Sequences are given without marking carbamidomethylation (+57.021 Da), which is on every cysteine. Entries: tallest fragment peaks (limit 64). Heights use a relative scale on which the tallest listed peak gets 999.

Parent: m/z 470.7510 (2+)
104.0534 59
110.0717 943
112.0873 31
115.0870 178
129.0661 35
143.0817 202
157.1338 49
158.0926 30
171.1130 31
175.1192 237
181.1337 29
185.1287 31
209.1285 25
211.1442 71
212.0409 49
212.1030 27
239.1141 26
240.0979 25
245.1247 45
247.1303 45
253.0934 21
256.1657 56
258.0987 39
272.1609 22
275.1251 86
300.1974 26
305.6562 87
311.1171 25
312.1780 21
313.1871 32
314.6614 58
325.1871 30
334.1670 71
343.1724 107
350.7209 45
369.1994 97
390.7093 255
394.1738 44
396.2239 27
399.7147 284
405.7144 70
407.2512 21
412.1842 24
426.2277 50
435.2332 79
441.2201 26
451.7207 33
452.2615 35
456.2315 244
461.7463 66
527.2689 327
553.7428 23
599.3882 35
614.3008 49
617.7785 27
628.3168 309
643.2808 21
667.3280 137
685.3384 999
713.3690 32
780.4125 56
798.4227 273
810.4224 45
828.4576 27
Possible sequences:
  AALGTASGHR, 99%
PTMs: none
Formula: C38H65N15O13
Share of listed intensity explained: 82%
Cleavages seen: 9 of 9
Taxon: Homo sapiens
Peak assignments:
  685.3384 y_7
  110.0717 imm(H)
  527.2689 y_5
  628.3168 y_6
  399.7147 y_8(2+)
  798.4227 y_8
  390.7093 y_8-18(2+)
  456.2315 y_4
  175.1192 y_1
  143.0817 b_2
  115.0870 a_2
  667.3280 y_7-18
  343.1724 y_7(2+)
  369.1994 y_3
  305.6562 y_6-18(2+)
  435.2332 y_9(2+)
  334.1670 y_7-18(2+)
  461.7463 prec-18(2+)
  314.6614 y_6(2+)
  256.1657 b_3
  780.4125 y_8-18
  426.2277 y_9-18(2+)
  157.1338 internal AL-28
  313.1871 b_4
  185.1287 internal AL
  112.0873 imm(R-17)
  171.1130 internal LG
  158.0926 y_1-17
  396.2239 b_5-18
  272.1609 internal LGT
  312.1780 y_2

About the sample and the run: Material from Homo sapiens was analysed. The sample: strain: U2OS; material: cells; method: Q Exactive HF; fraction: F3. Enzyme used for proteolysis: trypsin. Acquired with HCD fragmentation.